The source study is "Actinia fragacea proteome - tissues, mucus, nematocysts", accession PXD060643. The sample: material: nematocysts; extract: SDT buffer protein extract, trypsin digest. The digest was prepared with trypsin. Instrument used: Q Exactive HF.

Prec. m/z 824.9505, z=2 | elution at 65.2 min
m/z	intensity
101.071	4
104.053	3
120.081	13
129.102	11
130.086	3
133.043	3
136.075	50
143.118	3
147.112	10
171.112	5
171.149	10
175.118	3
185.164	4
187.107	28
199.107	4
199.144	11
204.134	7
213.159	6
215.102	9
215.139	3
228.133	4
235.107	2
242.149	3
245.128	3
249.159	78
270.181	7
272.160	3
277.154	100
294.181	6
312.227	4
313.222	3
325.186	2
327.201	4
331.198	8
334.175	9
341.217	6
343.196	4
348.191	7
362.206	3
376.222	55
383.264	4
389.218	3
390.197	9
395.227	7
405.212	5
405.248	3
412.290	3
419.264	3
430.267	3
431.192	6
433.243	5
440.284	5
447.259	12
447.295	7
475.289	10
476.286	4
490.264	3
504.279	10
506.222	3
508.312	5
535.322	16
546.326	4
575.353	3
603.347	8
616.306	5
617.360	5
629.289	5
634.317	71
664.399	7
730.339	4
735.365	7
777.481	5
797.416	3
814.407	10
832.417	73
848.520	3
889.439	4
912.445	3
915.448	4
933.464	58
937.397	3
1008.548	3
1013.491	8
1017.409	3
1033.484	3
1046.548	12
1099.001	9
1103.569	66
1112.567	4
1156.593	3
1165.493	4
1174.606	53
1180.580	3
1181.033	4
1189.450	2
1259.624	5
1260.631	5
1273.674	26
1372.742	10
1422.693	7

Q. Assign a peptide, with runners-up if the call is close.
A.
* YIVVAGITPTPFGEGK | 0.99

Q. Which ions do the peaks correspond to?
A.
120.081	immonium F
129.102	y1-H2O+
130.086	y1-NH3+
136.075	immonium Y
143.118	int VA-CO
147.112	y1+
171.112	int VA
171.149	int VV-CO
185.164	int IV-CO
187.107	y2-NH3+
199.107	int TP
199.144	int VV
204.134	y2+
213.159	int IV
215.139	int IT
228.133	int VAG
242.149	int AGI
245.128	int PF
249.159	a2+
270.181	int VVA
272.160	int GIT
277.154	b2+
312.227	int IVV
327.201	int VVAG
341.217	int VAGI
343.196	int AGIT
376.222	b3+
383.264	int IVVA
390.197	y4+
431.192	int PFGE
447.295	a4+
475.289	b4+
546.326	b5+
575.353	a6+
603.347	b6+
616.306	y6-H2O+
629.289	int PTPFGE
634.317	y6+
735.365	y7+
814.407	y8-H2O+
832.417	y8+
915.448	y9-H2O+
933.464	y9+
1046.548	y10+
1103.569	y11+
1156.593	y12-H2O+
1174.606	y12+
1273.674	y13+
1372.742	y14+

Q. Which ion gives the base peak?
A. m/z: 277.154 | Ion: b2+ | Description: the first 2 residues (YI), charge 1+

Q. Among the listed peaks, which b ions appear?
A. b2, b3, b4, b5 and b6.